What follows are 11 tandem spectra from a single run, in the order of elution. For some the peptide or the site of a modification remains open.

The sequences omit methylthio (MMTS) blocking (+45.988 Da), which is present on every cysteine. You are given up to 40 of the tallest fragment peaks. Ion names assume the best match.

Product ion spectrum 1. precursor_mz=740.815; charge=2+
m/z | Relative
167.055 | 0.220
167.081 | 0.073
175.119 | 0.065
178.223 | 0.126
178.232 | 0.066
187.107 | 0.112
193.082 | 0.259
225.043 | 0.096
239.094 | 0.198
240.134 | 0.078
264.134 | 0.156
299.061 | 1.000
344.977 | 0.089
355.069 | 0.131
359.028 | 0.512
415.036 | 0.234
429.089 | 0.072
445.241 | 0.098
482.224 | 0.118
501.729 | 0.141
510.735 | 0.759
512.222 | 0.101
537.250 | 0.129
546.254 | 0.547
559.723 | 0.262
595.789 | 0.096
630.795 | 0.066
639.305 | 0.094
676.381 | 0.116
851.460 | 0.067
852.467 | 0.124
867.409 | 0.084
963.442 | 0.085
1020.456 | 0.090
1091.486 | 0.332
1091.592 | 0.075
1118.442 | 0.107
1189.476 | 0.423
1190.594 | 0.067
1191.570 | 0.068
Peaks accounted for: y2 +SS (193.08), b10 (1118.44), b10^2+ (559.72), b11 +A (1189.48), b2-H3PO4 (167.08), b3-H3PO4 (264.13), b9-H3PO4 (963.44), b9-H3PO4^2+ (482.22), b10-H3PO4 (1020.46), b10-H3PO4^2+ (510.74), b11-H3PO4 (1091.49), b11-H3PO4^2+ (546.25), b12-H3PO4^2+ (595.79), b13-H3PO4^2+ (639.31), int(VS) (187.11)
Best candidate: S[Phospho]PPKSPEEEGAVSS
Match confidence: 90%
Could also be: -
Share of listed intensity explained: 47%
Precursor neutral mass: 1479.615 Da
Stretches of unproven order: S1-G10

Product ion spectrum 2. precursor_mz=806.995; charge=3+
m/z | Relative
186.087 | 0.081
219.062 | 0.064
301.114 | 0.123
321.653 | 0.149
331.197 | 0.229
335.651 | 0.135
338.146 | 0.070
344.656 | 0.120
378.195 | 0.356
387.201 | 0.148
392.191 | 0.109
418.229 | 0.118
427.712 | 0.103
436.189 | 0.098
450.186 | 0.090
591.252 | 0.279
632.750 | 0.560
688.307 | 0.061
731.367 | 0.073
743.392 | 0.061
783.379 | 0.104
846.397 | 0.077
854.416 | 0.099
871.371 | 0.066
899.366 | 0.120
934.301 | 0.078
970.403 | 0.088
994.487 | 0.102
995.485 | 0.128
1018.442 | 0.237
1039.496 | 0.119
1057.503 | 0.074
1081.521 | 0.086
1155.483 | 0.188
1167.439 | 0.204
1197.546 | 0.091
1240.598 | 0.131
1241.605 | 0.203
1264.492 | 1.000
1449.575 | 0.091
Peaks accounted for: y3 +PSK (331.20), y4 +S (418.23), y7 +QNA (731.37), y8 +D (846.40), y10 +GD (1018.44), y11 +C (1167.44), y12 +P (1264.49), y12^2+ (632.75), y14 +GQ (1449.58), b3 +HEA (338.15), b8 (899.37), b8^2+ (450.19), b9 +A (970.40), b11 +GQ (1155.48), b6-H3PO4 (591.25), b7-H3PO4 (688.31), b7-H3PO4^2+ (344.66), b11-H3PO4 (1057.50), a8 (871.37), int(GQ) (186.09)
Best candidate: HEAPSS[Phospho]PLAGQPCGDDQNASPSK
Match confidence: 70%
Could also be: HEAPS[Phospho]SPLAGQPCGDDQNASPSK 25%
The peaks do not settle the modification site.
Precursor neutral mass: 2417.963 Da

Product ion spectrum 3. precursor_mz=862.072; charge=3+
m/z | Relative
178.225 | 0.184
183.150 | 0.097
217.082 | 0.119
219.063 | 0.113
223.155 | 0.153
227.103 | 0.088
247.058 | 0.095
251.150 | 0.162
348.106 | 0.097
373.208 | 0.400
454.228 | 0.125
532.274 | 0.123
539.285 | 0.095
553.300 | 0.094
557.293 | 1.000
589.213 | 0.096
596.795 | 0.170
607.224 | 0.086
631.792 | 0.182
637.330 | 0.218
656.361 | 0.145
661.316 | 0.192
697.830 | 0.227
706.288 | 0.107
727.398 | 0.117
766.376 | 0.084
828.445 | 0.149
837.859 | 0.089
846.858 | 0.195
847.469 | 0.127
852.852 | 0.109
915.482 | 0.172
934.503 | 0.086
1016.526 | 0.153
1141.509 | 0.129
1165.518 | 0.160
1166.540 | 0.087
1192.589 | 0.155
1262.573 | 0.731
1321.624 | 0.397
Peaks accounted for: y3 +PEK (373.21), y5 +PS (557.29), y6 +V (656.36), y7 +A (727.40), y8 +T (828.45), y9 +S (915.48), y10 +T (1016.53), y11 +C (1165.52), y12 +P (1262.57), y12^2+ (631.79), b2 +HI (251.15), b5 +KEE (637.33), b7 +PL (847.47), b8 +S (934.50), b9^2+ +E (532.27), b10 +E (1192.59), b10^2+ (596.80), b11 +E (1321.62), b11^2+ (661.32), y5-H2O (539.29), a2 (223.16), int(SE) (217.08), int(PC-CO) (219.06), int(EP) (227.10), int(PC) (247.06), int(PCT) (348.11), int(PCTSTA) (607.22)
Best candidate: HIKEEPLSEEEPCTSTAVPSPEK selected as M+1
Match confidence: 99%
Could also be: -
Share of listed intensity explained: 78%
Precursor neutral mass: 2583.194 Da (M+1 peak)
Stretches of unproven order: H1-I2, K3-E5, P6-L7, P19-S20, P21-K23

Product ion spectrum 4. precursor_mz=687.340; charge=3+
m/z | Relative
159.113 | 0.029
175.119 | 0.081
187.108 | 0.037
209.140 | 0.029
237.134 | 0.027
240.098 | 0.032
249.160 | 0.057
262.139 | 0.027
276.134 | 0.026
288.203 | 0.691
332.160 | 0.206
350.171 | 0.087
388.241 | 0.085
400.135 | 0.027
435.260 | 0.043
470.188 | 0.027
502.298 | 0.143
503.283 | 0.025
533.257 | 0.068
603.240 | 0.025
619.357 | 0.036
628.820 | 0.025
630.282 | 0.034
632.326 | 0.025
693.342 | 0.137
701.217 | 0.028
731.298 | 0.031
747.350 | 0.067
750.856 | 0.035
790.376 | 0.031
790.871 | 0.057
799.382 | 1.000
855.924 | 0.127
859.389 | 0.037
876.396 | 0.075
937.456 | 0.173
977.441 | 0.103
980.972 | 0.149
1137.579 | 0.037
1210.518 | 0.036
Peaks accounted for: y1 +R (175.12), y3 +GR (388.24), y11^2+ (628.82), y12^2+ +E (693.34), y13^2+ +D (750.86), y14^2+ +P (799.38), y15^2+ +I (855.92), y16^2+ +Y (937.46), y17^2+ +S (980.97), b2 +VS (187.11), b3 +Y (350.17), y14-H2O^2+ (790.38), y14-NH3^2+ (790.87), b3-H2O (332.16), a2 (159.11), int(PDEQ) (470.19)
Best candidate: VSYIPDEQITQGPEN[Deamidated]GRR
Match confidence: 95%
Could also be: -
Share of listed intensity explained: 57%
Precursor neutral mass: 2058.998 Da
Stretches of unproven order: Q8-N15, G16-R17

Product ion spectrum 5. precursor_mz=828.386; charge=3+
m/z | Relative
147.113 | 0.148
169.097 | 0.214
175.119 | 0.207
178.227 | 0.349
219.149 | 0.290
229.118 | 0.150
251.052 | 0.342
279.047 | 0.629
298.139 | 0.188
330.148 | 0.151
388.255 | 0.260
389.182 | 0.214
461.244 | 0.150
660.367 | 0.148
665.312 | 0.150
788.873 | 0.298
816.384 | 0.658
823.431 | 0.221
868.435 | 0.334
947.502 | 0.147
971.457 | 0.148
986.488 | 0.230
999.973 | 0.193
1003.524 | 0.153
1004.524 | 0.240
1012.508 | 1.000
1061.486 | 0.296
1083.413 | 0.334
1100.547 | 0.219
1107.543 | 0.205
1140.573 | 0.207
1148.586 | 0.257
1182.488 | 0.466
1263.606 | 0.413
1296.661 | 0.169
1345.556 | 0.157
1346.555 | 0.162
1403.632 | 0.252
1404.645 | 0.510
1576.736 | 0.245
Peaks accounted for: y1 +R (175.12), y10 (1061.49), y14 (1403.63), b4 (461.24), b3-H2O (330.15), y14 13C (1404.65)
Best candidate: VM[Oxidation]TIPYQPMPASSPVICAGGQDR selected as M+3
Match confidence: 55%
Could also be: VM[Oxidation]TIPYQ[Deamidated]PMPASSPVICAGGQDR selected as M+2 5%
The extra dalton could be deamidation or an isotope peak.
Precursor neutral mass: 2482.136 Da (M+3 peak)

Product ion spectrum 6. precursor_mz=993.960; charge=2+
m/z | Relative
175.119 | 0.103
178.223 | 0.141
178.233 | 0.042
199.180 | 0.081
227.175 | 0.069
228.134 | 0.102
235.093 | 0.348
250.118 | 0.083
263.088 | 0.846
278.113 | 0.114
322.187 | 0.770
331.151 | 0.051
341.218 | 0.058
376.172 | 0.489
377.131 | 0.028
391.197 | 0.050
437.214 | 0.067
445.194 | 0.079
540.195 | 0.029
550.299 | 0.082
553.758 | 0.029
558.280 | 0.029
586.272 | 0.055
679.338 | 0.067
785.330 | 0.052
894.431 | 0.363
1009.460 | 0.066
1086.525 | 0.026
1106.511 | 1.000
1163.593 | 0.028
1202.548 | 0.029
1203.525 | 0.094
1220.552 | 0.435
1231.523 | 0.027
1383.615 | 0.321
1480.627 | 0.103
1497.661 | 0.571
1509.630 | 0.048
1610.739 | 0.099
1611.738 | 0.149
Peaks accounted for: y1 +R (175.12), y2 +F (322.19), y3 +D (437.21), y4 +L (550.30), y5 +E (679.34), y7 +SQ (894.43), y8 +D (1009.46), y9 +P (1106.51), y9^2+ (553.76), y10 +N (1220.55), y11 +Y (1383.62), y12 +N (1497.66), y13 +I (1610.74), b2 +CL (263.09), b3 +L (376.17), y10-H2O (1202.55), y10-NH3 (1203.53), y12-NH3 (1480.63), b5-NH3 (586.27), a2 (235.09), int(LL-CO) (199.18), int(LL) (227.18), int(IN) (228.13), int(NY-CO) (250.12), int(NY) (278.11), int(LIN) (341.22), int(INY) (391.20), y13 13C (1611.74)
Best candidate: CLLINYNPDSQELDFR selected as M+1
Match confidence: 99%
Could also be: -
Share of listed intensity explained: 92%
Precursor neutral mass: 1985.905 Da (M+1 peak)
Stretches of unproven order: C1-L2, S10-Q11

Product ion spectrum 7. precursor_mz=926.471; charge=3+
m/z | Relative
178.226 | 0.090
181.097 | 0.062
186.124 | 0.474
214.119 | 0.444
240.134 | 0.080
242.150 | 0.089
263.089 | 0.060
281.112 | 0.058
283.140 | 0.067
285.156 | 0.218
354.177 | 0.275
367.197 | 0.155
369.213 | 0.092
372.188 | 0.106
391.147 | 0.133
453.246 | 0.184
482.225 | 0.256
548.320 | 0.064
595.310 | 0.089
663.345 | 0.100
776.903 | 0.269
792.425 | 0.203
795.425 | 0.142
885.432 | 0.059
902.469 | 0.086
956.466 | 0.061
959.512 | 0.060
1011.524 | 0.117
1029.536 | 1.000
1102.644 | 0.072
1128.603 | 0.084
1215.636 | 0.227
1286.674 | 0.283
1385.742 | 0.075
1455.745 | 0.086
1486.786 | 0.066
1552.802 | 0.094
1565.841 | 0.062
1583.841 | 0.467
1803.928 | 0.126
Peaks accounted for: y3 +GYK (367.20), y4 +N[Deamidated] (482.23), y5 +I (595.31), y7 +SI (795.43), y9 +PH (1029.54), y10 +V (1128.60), y11 +S (1215.64), y12 +A (1286.67), y13 +V (1385.74), y14 +T (1486.79), y15 +P (1583.84), y15^2+ (792.43), y17 +GY (1803.93), y17^2+ (902.47), b2 +NV (214.12), b3 +A (285.16), b4 +S (372.19), y9-H2O (1011.52), y15-H2O (1565.84), b4-H2O (354.18), b5-H2O (453.25), b9-H2O (956.47), a2 (186.12), int(LQ) (242.15), int(CL) (263.09), int(PTVA) (369.21), int(CLQ) (391.15), int(PHSII) (548.32), int(PHSIIN[Deamidated]) (663.35)
Best candidate: NVASVCLQIGYPTVASVPHSIIN[Deamidated]GYK
Match confidence: 99%
Could also be: -
Share of listed intensity explained: 85%
Precursor neutral mass: 2776.391 Da
Stretches of unproven order: N1-V2, V5-I9, G10-Y11, P18-H19, S20-I21, G24-K26

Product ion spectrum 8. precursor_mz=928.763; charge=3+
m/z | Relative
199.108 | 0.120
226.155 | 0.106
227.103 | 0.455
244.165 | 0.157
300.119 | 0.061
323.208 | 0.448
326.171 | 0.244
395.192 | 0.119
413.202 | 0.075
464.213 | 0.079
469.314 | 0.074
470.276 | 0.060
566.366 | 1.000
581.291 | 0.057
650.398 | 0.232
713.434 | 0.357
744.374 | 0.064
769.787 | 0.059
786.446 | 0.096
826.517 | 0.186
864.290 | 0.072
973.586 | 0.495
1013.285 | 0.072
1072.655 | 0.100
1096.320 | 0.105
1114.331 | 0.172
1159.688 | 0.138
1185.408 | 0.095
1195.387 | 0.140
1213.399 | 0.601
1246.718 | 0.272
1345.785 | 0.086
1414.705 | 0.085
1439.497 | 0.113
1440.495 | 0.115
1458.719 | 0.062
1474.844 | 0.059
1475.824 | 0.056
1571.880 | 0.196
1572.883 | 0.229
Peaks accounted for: y6 (650.40)
Best candidate: TSFDQDSDVDIFPSDFTSEPPALPR selected as M+1
Match confidence: 40%
Could also be: -
Precursor neutral mass: 2783.267 Da (M+1 peak)

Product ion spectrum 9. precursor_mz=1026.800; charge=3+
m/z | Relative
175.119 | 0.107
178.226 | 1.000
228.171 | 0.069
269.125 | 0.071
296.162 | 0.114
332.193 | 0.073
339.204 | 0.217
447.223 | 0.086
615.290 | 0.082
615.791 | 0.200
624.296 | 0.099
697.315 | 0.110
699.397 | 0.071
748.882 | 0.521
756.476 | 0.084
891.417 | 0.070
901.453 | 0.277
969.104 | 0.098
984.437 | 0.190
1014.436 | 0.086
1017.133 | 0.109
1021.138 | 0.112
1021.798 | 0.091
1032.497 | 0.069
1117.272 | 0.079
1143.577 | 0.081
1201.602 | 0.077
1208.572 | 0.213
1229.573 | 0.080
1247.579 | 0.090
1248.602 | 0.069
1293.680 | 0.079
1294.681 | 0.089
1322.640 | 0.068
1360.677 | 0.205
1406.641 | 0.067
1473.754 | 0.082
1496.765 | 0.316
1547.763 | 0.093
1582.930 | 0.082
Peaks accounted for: y3 +QGK (332.19), y4 +D (447.22), y6 +SY (697.32), y9 +STE (1014.44), b6 (699.40), b8 +SD (901.45), b9 +M (1032.50), b11 +QS (1247.58), b11^2+ (624.30), b12 +L (1360.68), b13 +L (1473.75), b11-H2O (1229.57), b11-H2O^2+ (615.29), b11-NH3^2+ (615.79)
Best candidate: RPNLFASDMQSLLENAEM[Oxidation]STESYDQGK selected as M+1
Match confidence: 90%
Could also be: -
Share of listed intensity explained: 28%
Precursor neutral mass: 3077.378 Da (M+1 peak)
Stretches of unproven order: R1-A6, S7-D8, Q10-S11, E14-M18, S19-E21, S22-Y23, Q25-K27

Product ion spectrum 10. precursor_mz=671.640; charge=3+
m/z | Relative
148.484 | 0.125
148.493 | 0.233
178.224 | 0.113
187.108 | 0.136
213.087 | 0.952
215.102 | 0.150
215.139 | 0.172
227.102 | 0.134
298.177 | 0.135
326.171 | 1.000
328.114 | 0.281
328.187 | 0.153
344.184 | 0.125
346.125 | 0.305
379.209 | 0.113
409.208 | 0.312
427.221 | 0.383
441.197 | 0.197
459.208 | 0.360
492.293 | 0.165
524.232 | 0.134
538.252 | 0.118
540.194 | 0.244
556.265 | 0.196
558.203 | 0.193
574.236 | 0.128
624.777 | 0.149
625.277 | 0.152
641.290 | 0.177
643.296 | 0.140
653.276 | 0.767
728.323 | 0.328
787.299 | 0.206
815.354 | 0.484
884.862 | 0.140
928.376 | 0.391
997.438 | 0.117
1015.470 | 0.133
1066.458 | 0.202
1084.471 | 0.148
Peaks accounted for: y3 +FGR (379.21), y4 +L (492.29), y5 +C (641.29), y6 +S (728.32), y7 +S (815.35), y9 +SL (1015.47), b8 (787.30), b10 +PL (997.44), b11 +S (1084.47), y10-NH3^2+ (556.27), b11-H2O (1066.46), int(PLS) (298.18)
Best candidate: SGDDGAHFPLSLSSCLFGR selected as M+1
Match confidence: 90%
Could also be: -
Share of listed intensity explained: 24%
Precursor neutral mass: 2011.898 Da (M+1 peak)
Stretches of unproven order: S1-F8, P9-L10, F17-R19

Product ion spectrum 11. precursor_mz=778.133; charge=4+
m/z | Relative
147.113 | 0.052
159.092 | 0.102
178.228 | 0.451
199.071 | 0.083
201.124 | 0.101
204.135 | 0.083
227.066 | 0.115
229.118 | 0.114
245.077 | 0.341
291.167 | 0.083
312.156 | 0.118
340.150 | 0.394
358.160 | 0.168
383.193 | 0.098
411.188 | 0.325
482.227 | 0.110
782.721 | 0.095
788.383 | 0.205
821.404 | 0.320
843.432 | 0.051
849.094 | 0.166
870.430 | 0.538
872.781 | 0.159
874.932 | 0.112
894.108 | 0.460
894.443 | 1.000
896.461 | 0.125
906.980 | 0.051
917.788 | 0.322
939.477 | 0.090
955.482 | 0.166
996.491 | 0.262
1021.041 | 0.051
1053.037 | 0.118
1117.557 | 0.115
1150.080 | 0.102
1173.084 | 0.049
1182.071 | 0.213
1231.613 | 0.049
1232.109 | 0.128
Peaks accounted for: y1 +K (147.11), y2 +G (204.14), y3 +S (291.17), y16^2+ (874.93), y18^2+ +DK (996.49), y19^2+ +L (1053.04), y21^2+ +EE (1182.07), y21^3+ (788.38), y22^2+ +V (1231.61), y22^3+ (821.40), y23^3+ +F (870.43), y24^3+ +A (894.11), y25^3+ +A (917.79), y26^3+ +L (955.48), b2 +ED (245.08), b3 +L (358.16), b10 (1117.56), b16^2+ (894.44), y21-CH4SO^2+ (1150.08), y21-H2O^2+ (1173.08), b2-H2O (227.07), b3-H2O (340.15), b4-H2O (411.19), b5-H2O (482.23), int(DL-CO) (201.12), int(DL) (229.12), y22^2+ 13C (1232.11)
Best candidate: EDLAAFVEELDKVEAQEREDILAGM[Oxidation]SGK selected as M+1
Match confidence: 90%
Could also be: -
Share of listed intensity explained: 79%
Precursor neutral mass: 3108.503 Da (M+1 peak)
Stretches of unproven order: E1-D2, D11-K12, V13-Q16, E17-M25

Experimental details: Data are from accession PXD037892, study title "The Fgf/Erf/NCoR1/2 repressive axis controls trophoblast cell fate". Sample source (organism): Mus musculus. The study asks how Fgf/Erk signalling inhibition in mouse trophoblast stem cells turns the repressor Erf into a partner of the NCoR1/2 co-repressor complex to drive differentiation. Flag-tagged Erf or Tbl1x was pulled down from nuclear extracts of PD0325901-treated cells and interactors were identified by mass spectrometry. These two runs are Tbl1x-3xFlag pull-downs after PD treatment. Conditions of this sample: strain: TSGFP trophoblast stem cell line; material: trophoblast stem cells; genotype: Tbl1x-3xFlag overexpression; treatment: PD0325901; dose: 3 µM; extract: anti-FLAG co-immunoprecipitation of nuclear extract, on-bead digest; method: Orbitrap Fusion Lumos. Protein digestion was performed with trypsin. The peptide ions were fragmented by HCD.